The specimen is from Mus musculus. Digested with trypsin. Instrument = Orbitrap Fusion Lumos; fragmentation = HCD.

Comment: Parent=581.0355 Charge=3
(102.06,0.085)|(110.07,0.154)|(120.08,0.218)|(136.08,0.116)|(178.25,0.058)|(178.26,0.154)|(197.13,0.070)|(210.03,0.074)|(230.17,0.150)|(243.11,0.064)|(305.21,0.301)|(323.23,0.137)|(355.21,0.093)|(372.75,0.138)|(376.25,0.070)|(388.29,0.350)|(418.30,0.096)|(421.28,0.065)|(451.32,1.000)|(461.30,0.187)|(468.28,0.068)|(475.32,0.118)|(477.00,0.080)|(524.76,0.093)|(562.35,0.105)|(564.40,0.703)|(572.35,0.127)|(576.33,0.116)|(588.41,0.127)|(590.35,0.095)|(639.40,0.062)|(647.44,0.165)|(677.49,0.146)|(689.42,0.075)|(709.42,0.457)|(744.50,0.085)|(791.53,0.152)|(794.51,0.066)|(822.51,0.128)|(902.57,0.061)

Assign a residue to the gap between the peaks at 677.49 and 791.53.
Subtraction gives 114.04, which matches the residue mass of asparagine (N) (114.04).

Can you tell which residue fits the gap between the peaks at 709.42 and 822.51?
That is a gap of 113.09, so it matches leucine or isoleucine (L/I) (residue mass 113.08).

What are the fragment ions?
451.32 (y1), 564.40 (y2), 677.49 (y3), 791.53 (y4), 709.42 (b3), 355.21 (b3++), 822.51 (b4), 902.57 (y5-NH3), 794.51 (a4), 243.11 (int QN), 562.35 (int K[TMTpro]E), 102.06 (imm E), 120.08 (imm F), 305.21 (intact tag)

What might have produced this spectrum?
1. FK[TMTpro]EIQNLIK[TMTpro], confident, 99%

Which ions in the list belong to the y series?
y1, y2, y3 and y4.

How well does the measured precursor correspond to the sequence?
Error in ppm: +3.0 (calculated m/z 581.0338).

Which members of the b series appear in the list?
b3 and b4.

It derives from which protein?
Isochorismatase domain-containing protein 1 (Isoc1, Q91V64), residues 277 to 285.